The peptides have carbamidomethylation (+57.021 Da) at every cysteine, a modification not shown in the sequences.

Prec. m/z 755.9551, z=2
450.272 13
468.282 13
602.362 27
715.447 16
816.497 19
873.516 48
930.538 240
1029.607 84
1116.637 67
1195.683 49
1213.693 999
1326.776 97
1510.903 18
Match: LAIPSVGGTINVLTR
Estimated probability: 0.99
Modified residues: none
Chemical formula: C67H119N19O20
Matched intensity: 98%
Backbone bonds with an ion: 9 of 14
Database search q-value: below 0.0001
Precursor neutral mass: 1509.896 Da
Peak annotations:
450.272 13 ?
468.282 13 ?
602.362 27 y5
715.447 16 y6
816.497 19 y7
873.516 48 y8
930.538 240 y9
1029.607 84 y10
1116.637 67 y11
1195.683 49 y12-H2O
1213.693 999 y12
1326.776 97 y13
1510.903 18 prec

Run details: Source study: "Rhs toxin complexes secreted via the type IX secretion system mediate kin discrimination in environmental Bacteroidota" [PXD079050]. The analysed material came from Chryseobacterium nematophagum. The peptides result from digestion with trypsin. The spectra were recorded on timsTOF HT.